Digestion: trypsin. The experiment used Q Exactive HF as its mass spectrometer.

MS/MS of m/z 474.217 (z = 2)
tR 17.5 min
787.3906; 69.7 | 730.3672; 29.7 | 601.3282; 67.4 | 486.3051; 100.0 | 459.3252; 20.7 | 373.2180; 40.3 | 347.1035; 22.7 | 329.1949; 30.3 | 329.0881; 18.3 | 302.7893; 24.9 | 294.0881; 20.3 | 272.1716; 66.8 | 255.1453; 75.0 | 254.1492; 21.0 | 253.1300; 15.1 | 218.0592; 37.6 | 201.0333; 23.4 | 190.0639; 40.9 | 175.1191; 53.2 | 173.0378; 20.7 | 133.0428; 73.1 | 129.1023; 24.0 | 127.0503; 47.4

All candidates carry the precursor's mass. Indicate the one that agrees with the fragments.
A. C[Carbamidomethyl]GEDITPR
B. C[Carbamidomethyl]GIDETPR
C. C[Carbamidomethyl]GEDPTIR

Answer: A, C[Carbamidomethyl]GEDITPR. The matched b and y ions number 9 for A, 6 for B and 7 for C.

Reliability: 99%
Interpreted peaks: [(133.0428, "a1"), (175.1191, "y1"), (190.0639, "a2"), (218.0592, "b2"), (255.1453, "y2-NH3"), (272.1716, "y2"), (329.0881, "b3-H2O"), (347.1035, "b3"), (373.2180, "y3"), (486.3051, "y4"), (601.3282, "y5"), (730.3672, "y6"), (787.3906, "y7")]